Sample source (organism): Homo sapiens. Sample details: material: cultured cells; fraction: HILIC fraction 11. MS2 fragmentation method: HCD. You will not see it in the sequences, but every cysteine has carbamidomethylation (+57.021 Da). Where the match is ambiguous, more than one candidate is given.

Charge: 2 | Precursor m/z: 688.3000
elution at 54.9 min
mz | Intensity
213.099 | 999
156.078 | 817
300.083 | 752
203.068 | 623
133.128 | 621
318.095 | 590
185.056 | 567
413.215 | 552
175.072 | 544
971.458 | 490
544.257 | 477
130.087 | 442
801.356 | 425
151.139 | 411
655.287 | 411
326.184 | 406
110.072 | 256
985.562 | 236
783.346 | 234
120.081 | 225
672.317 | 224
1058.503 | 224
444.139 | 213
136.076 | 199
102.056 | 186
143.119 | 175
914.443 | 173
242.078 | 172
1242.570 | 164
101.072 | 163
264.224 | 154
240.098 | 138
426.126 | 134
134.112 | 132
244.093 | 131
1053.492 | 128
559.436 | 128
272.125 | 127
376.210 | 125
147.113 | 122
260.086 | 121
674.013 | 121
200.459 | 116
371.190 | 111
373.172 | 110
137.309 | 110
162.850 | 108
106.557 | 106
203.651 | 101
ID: DSDSGLEQMSIGH
P(correct): 0.99
Lower-ranked matches: none found
Mods: none; Precursor error: +9.7 ppm; Share of listed intensity explained: 66%; Bond coverage: 11 of 12; Protein match: Myeloid leukemia factor 2 (MLF2, Q15773); Protein's organism: Homo sapiens; Stretches of unproven order: D1-S2
Identified fragments: y1 at 156.078; y2 at 213.099; y3 at 326.184; y4 at 413.215; y5 at 544.257; y6 at 672.317; y7 at 801.356; y8 at 914.443; y9 at 971.458; y10 at 1058.503; b2 at 203.068; b3 at 318.095; y6-NH3 at 655.287; y7-H2O at 783.346; b2-H2O at 185.056; b3-H2O at 300.083; b5-H2O at 444.139; a2 at 175.072; int(DSGL) at 373.172; imm Q at 101.072; imm E at 102.056; imm H at 110.072